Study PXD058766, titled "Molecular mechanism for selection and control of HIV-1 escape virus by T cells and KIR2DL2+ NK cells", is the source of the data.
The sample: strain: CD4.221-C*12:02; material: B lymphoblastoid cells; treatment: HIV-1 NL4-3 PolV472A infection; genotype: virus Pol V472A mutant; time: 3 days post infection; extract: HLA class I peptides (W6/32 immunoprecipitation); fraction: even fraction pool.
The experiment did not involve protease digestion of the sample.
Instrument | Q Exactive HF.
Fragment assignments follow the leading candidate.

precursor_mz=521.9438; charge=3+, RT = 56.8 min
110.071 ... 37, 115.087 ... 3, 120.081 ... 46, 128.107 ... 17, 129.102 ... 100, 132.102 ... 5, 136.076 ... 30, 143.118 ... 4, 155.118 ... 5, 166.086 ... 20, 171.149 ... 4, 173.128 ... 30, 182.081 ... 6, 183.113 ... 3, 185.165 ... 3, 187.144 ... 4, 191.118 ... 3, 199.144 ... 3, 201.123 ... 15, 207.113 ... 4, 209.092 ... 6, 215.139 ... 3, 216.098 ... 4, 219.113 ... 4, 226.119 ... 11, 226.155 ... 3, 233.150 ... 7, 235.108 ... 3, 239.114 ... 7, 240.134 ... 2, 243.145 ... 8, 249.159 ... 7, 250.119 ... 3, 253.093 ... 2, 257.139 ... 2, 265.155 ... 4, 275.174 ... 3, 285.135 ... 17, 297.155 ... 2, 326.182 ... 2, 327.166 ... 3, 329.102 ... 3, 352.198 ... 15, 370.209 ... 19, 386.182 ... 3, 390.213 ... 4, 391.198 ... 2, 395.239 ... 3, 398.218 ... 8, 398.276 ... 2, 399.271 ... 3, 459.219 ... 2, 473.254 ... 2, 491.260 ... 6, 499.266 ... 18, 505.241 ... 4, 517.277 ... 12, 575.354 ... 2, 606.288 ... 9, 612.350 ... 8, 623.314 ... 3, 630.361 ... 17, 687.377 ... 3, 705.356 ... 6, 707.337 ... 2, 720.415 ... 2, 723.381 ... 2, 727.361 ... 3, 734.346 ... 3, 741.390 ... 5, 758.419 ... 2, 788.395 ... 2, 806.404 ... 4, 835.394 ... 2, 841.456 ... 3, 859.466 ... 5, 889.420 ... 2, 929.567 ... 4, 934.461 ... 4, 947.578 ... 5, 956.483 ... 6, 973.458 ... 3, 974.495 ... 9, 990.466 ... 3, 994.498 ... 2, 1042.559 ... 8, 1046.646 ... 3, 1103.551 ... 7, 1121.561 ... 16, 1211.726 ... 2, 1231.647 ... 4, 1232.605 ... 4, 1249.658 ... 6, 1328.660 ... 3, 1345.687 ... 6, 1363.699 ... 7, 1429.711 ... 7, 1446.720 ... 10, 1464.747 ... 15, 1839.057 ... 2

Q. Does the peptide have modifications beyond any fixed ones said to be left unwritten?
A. Nope.

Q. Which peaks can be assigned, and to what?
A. 132.102 = y1; 233.150 = y2; 370.209 = y3; 517.277 = y4; 630.361 = y5; 758.419 = y6; 859.466 = y7; 974.495 = y8; 1121.561 = y9; 1249.658 = y10; 1363.699 = y11; 1464.747 = y12; 201.123 = b2; 705.356 = b6; 806.404 = b7; 934.461 = b8; 215.139 = y2-H2O; 352.198 = y3-H2O; 499.266 = y4-H2O; 612.350 = y5-H2O; 741.390 = y6-NH3; 841.456 = y7-H2O; 956.483 = y8-H2O; 1103.551 = y9-H2O; 1231.647 = y10-H2O; 1345.687 = y11-H2O; 183.113 = b2-H2O; 297.155 = b3-H2O; 788.395 = b7-H2O; 459.219 = b8-NH3++; 173.128 = a2; 216.098 = internal TN; 239.114 = internal HT; 243.145 = internal NK; 257.139 = internal FH-CO; 285.135 = internal FH; 386.182 = internal FHT; 390.213 = internal NKF; 391.198 = internal KFD; 398.218 = internal LFH; 491.260 = internal TNKF; 505.241 = internal NKFD; 110.071 = imm H; 120.081 = imm F

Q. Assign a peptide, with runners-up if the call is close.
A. {"VTNKFDTQLFHTI": "99%"}